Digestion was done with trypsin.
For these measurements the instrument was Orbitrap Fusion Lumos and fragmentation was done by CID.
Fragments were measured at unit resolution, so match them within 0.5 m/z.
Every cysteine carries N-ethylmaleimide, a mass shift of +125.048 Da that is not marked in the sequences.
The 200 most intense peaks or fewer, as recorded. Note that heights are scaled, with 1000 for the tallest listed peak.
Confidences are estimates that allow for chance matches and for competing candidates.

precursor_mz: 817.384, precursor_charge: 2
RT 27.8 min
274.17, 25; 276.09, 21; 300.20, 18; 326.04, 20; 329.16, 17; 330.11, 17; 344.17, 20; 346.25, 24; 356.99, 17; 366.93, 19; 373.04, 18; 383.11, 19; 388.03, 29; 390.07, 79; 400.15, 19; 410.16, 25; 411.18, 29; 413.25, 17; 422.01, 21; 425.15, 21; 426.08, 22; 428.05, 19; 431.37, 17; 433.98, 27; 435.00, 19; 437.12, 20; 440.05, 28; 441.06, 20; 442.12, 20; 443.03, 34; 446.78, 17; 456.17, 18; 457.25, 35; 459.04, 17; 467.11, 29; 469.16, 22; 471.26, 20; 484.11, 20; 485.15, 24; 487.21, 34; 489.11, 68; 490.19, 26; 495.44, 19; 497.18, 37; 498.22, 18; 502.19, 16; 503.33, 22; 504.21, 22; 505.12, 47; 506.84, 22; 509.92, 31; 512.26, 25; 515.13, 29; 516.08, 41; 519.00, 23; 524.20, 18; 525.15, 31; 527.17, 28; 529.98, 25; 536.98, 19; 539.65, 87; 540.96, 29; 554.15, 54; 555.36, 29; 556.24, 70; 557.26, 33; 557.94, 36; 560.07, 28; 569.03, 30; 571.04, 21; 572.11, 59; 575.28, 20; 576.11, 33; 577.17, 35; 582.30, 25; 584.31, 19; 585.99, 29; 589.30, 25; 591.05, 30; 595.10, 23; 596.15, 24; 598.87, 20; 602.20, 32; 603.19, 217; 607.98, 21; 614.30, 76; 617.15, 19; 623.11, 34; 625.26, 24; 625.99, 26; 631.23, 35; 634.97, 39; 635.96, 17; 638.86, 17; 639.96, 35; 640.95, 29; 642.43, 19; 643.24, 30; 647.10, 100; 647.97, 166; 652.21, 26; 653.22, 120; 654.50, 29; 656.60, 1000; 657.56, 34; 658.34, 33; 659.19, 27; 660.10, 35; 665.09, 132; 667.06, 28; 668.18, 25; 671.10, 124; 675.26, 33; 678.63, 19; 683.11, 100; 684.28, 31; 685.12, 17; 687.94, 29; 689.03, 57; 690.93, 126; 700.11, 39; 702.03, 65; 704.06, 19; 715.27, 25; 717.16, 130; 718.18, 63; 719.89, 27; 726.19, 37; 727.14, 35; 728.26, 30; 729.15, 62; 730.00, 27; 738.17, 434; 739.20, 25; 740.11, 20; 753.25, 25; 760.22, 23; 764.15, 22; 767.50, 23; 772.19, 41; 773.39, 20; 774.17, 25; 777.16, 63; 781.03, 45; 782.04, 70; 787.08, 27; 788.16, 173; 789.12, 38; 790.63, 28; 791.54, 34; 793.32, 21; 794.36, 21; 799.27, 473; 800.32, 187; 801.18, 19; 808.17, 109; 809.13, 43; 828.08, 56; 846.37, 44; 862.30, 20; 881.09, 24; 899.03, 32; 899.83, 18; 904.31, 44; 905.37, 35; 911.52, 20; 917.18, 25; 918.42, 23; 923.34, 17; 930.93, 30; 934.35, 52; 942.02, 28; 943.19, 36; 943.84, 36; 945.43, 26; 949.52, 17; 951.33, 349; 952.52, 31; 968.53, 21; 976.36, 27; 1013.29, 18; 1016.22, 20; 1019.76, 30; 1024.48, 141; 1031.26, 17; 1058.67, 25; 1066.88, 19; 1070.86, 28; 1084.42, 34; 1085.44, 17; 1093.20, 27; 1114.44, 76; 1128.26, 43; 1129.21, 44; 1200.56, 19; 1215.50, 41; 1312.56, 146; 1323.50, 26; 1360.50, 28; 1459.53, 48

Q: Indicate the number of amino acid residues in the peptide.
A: Peptide length = 14 residues.

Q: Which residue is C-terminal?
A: Arginine [R].

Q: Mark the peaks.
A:
274.17  y2
388.03  y3
489.11  y4
490.19  y4+i
603.19  y5
647.97  y11-H2O^2
656.60  y11^2
665.09  b6-H2O
683.11  b6
684.28  b6+i
717.16  y6
718.18  y6+i
738.17  y12^2
788.16  y7
789.12  y7+i
808.17  precursor-H2O^2
846.37  b7
917.18  b8
951.33  y8
952.52  y8+i
1114.44  y9
1215.50  y10
1312.56  y11
1360.50  b12
1459.53  b13

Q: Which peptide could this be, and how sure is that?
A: ASYPTYYANNTNVR (99%)

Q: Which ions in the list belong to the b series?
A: b6, b7, b8, b12 and b13.

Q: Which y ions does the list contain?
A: y2, y3, y4, y5, y6, y7, y8, y9, y10, y11 and y12.